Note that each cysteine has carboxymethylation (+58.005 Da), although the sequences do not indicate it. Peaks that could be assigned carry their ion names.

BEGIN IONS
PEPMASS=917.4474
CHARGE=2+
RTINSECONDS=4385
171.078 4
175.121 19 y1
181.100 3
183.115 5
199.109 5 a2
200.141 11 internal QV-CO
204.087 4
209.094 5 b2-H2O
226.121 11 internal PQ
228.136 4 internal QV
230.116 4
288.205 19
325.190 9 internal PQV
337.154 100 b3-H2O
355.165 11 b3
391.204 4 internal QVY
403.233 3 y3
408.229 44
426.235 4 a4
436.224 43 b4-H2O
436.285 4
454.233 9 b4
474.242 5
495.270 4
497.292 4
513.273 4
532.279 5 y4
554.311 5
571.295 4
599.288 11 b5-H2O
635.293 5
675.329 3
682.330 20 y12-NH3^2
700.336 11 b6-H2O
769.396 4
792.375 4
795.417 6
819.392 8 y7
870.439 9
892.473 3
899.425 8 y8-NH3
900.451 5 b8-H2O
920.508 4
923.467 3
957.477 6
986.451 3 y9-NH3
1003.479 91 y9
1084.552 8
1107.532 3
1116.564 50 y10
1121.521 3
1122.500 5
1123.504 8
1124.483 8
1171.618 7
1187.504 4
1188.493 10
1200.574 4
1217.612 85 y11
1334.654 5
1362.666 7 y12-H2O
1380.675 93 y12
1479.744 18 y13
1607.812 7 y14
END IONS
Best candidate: EPQVYTLSPSAEELS(fo)R (prob. 0.85)
Chemical formula: C79H124N20O30 | Theoretical neutral mass: 1832.8792 Da | Precursor mass error: +0.6 ppm | Bond coverage: 10 of 15 | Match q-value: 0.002 | Measured neutral mass: 1832.880 Da | Residues whose order the peaks leave open: E1-P2, S8-P9, S10-E12, L14-S15

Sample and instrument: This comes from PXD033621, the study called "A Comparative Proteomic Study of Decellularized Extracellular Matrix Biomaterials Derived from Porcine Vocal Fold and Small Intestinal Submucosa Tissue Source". Organism(s): Sus scrofa. The sample: material: small intestinal submucosa; treatment: decellularized (commercial). The digestion used trypsin. Instrument for these spectra: Orbitrap Fusion.